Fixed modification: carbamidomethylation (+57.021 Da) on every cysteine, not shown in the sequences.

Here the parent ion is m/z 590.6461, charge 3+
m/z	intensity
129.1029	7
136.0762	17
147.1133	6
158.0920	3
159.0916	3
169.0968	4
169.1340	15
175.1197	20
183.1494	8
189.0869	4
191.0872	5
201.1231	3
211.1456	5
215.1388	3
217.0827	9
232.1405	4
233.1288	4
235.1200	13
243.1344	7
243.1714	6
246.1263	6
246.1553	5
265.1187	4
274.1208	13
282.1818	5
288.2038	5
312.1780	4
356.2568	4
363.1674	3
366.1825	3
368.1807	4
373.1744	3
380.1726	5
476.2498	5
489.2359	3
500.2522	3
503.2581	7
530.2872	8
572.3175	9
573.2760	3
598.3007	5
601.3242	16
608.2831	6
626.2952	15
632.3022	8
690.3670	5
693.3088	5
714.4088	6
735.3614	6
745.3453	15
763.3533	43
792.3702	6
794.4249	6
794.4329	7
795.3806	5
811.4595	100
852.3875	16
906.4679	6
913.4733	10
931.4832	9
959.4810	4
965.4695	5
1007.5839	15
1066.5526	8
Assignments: {"immonium Y": 136.08, "y1-NH3": 158.09, "y1": 175.12, "int PL-CO": 183.15, "int PL": 211.15, "b2": 235.12, "int PLA": 282.18, "y2": 312.18, "b6-H2O++": 373.17, "b3-H2O": 380.17, "int PYLD": 489.24, "y4": 530.29, "a5": 598.30, "y5": 601.32, "b5-H2O": 608.28, "b5": 626.30, "y6": 714.41, "a6": 735.36, "b6-H2O": 745.35, "b6": 763.35, "y7-NH3": 794.43, "y7": 811.46, "a8": 931.48, "b8": 959.48, "y9": 1007.58}
Assignment: HPYLDHPVPLAFAHR - very strong
PTMs: none | Calculated monoisotopic mass: 1768.9162 Da | Precursor error: +0.2 ppm | Matched intensity: 60% | Bond coverage: 9 of 14 | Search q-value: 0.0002 | Residues the ladder does not order: H1-P2, Y3-D5, P7-V8, F12-A13

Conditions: Sample species: Streptomyces rimosus subsp. rimosus. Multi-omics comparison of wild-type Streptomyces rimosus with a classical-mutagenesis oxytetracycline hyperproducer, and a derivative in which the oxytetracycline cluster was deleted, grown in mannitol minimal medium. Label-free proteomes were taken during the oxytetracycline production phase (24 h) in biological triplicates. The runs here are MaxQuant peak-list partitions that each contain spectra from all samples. Recorded for this sample: material: cells. The protease here was trypsin. The experiment used Q Exactive HF as its mass spectrometer. Fragment m/z values are singly charged equivalents where a charge could be assigned, and as recorded otherwise.